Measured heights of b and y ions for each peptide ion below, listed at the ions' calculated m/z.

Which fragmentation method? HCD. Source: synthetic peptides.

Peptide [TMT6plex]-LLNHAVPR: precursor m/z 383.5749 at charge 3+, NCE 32
<pre>
442.277 <100> = y4
570.381 <94> = b3
371.240 <51> = y3
272.172 <38> = y2
456.338 <37> = b2
343.254 <33> = b1
175.119 <30> = y1
354.224 <30> = b4^2+
290.172 <25> = y5^2+
389.742 <9> = b5^2+
579.336 <9> = y5
693.379 <3> = y6
347.193 <2> = y6^2+
439.276 <2> = b6^2+
707.440 <2> = b4
403.735 <1> = y7^2+
806.463 <1> = y7
</pre>

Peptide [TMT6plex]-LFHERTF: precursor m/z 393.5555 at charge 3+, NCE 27
<pre>
490.323 <100> = b2
552.278 <95> = y4
343.254 <62> = b1
423.235 <21> = y3
314.194 <20> = b3^2+
689.337 <20> = y5
166.086 <9> = y1
378.716 <6> = b4^2+
418.706 <6> = y6^2+
456.766 <5> = b5^2+
267.134 <4> = y2
627.382 <4> = b3
836.405 <3> = y6
507.290 <2> = b6^2+
</pre>

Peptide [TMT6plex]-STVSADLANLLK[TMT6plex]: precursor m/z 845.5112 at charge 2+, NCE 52
<pre>
790.414 <100> = b6
317.202 <97> = b1
418.250 <96> = b2
376.276 <43> = y1
517.318 <41> = b3
604.350 <37> = b4
675.387 <12> = b5
903.498 <10> = b7
974.536 <6> = b8
602.444 <4> = y3
716.487 <2> = y4
787.524 <2> = y5
1088.578 <2> = b9
</pre>

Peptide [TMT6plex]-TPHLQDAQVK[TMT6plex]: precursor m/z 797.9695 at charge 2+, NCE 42
<pre>
331.218 <100> = b1
376.276 <94> = y1
674.440 <57> = y4
565.330 <53> = b3
917.525 <38> = y6
475.344 <37> = y2
1030.609 <37> = y7
1264.721 <32> = y9
603.403 <30> = y3
921.499 <26> = b6
678.414 <16> = b4
1120.595 <14> = b8
632.864 <12> = y9^2+
461.253 <10> = b6^2+
992.536 <8> = b7
1167.668 <8> = y8
584.338 <7> = y8^2+
</pre>

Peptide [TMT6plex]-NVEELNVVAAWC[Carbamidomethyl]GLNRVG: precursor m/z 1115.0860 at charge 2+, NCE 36
<pre>
701.367 <100> = b4
928.494 <85> = b6
344.213 <78> = b1
1027.562 <75> = b7
572.324 <63> = b3
1103.542 <56> = y10
1126.631 <54> = b8
443.282 <53> = b2
814.451 <49> = b5
1202.610 <47> = y11
1415.721 <37> = y13
1268.705 <36> = b10
1528.805 <33> = y14
1032.504 <32> = y9
1197.668 <27> = b9
961.467 <25> = y8
1301.678 <25> = y12
615.357 <21> = y6
1028.036 <20> = b16^2+
775.388 <19> = y7
331.209 <18> = y3
1657.848 <15> = y15
</pre>

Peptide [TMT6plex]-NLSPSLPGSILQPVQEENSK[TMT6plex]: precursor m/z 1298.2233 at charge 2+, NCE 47
<pre>
344.213 <100> = b1
544.329 <46> = b3
457.297 <44> = b2
728.414 <19> = b5
376.276 <11> = y1
463.308 <10> = y2
577.351 <9> = y3
841.498 <6> = b6
706.393 <4> = y4
835.436 <3> = y5
1159.616 <3> = y8
641.382 <2> = b4
963.494 <1> = y6
1082.604 <1> = b9
</pre>

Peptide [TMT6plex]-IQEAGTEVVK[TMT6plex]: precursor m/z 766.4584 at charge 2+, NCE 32
<pre>
376.276 <100> = y1
343.254 <83> = b1
600.355 <64> = b3
475.344 <53> = y2
471.313 <50> = b2
932.561 <42> = y7
671.393 <40> = b4
1189.663 <36> = y9
574.413 <35> = y3
861.524 <35> = y6
958.504 <32> = b7
1156.641 <31> = b9
1057.573 <30> = b8
1061.604 <24> = y8
703.455 <19> = y4
804.503 <16> = y5
829.462 <15> = b6
728.414 <12> = b5
</pre>

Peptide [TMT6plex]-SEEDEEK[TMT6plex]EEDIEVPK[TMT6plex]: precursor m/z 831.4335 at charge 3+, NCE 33
<pre>
473.328 <100> = y2
839.888 <81> = b10^2+
960.952 <58> = b12^2+
814.524 <28> = y5
1010.486 <25> = b13^2+
690.314 <19> = b4
376.276 <17> = y1
717.854 <17> = b8^2+
896.430 <16> = b11^2+
572.397 <14> = y3
782.375 <13> = b9^2+
901.993 <13> = y11^2+
317.202 <11> = b1
446.245 <7> = b2
701.440 <6> = y4
1058.593 <6> = y7
575.287 <5> = b3
653.332 <5> = b7^2+
837.472 <4> = y10^2+
959.507 <4> = y12^2+
</pre>

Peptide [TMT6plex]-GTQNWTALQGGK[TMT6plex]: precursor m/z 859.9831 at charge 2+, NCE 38
<pre>
490.319 <100> = y3
630.341 <82> = b4
618.377 <62> = y4
802.498 <44> = y6
516.298 <42> = b3
903.546 <40> = y7
917.468 <40> = b6
816.420 <39> = b5
988.505 <39> = b7
731.461 <38> = y5
388.239 <36> = b2
376.276 <32> = y1
433.297 <31> = y2
287.192 <27> = b1
602.338 <24> = y9^2+
1101.589 <21> = b8
1229.648 <13> = b9
1089.625 <12> = y8
1203.668 <9> = y9
1286.669 <4> = b10
1343.691 <4> = b11
1331.727 <3> = y10
</pre>

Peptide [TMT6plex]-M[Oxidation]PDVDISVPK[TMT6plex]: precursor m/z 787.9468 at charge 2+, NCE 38
<pre>
473.328 <100> = y2
377.206 <18> = b1
659.429 <9> = y4
772.513 <9> = y5
376.276 <8> = y1
572.397 <7> = y3
1198.688 <4> = y9
589.285 <3> = b3
803.381 <3> = b5
887.540 <3> = y6
986.608 <3> = y7
1003.497 <2> = b7
916.465 <1> = b6
</pre>

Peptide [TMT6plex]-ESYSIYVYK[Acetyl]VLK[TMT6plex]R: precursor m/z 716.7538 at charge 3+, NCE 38
<pre>
175.119 <100> = y1
809.424 <60> = b5
972.488 <47> = b6
696.340 <45> = b4
359.213 <38> = b1
895.524 <38> = y12^2+
987.571 <28> = b12^2+
1071.556 <23> = b7
539.353 <20> = y6^2+
1077.698 <18> = y6
446.245 <16> = b2
770.477 <16> = y10^2+
609.308 <15> = b3
744.529 <15> = y4
914.635 <13> = y5
1339.830 <13> = y8
852.008 <12> = y11^2+
1176.767 <12> = y7
670.419 <10> = y8^2+
645.461 <9> = y3
726.961 <9> = y9^2+
588.887 <8> = y7^2+
266.692 <5> = y2^2+
</pre>